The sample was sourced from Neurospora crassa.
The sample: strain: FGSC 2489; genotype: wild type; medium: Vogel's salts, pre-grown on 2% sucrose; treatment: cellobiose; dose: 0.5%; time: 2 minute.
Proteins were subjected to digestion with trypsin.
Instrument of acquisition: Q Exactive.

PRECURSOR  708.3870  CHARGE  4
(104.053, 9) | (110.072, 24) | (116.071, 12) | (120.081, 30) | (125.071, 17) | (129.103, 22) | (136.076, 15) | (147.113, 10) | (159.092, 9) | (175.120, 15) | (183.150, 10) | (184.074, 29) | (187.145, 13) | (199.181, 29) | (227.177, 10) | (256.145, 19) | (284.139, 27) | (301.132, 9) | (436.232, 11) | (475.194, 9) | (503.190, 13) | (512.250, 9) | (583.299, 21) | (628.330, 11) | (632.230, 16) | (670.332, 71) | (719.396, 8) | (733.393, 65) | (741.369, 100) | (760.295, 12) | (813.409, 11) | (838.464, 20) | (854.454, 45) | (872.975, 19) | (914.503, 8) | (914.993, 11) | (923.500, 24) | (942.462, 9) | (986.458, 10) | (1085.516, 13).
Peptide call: SDYHEQLILRPLPLSTLLASFNFR
Assignment confidence: very strong, 99%
Chemical formula: C131H204N34O36
Precursor mass error: +0.4 ppm
Intensity explained: 70%
Backbone bonds with an ion: 13 of 23
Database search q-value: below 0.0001
Protein: GPI transamidase component GPI16 (gpit-1, Q7S616)
Neutral mass: 2829.519 Da
Stretches of unproven order: S1-H4, L9-R10, P11-L12, P13-L14, S15-L17, N22-F23
Peaks accounted for:
175.120: y1 +R
436.232: y3 +NF
583.299: y4 +F
670.332: y5 +S
741.369: y6 +A
854.454: y7 +L
503.190: b4
632.230: b5 +E
760.295: b6 +Q
986.458: b8 +LI
628.330: b10^2 +LR
733.393: b12^2 +PL
838.464: b14^2 +PL
872.975: b15-18^2
923.500: b16-18^2
475.194: a4
199.181: int. LI-28
227.177: int. LI
301.132: int. YH
110.072: imm(H)
120.081: imm(F)
136.076: imm(Y)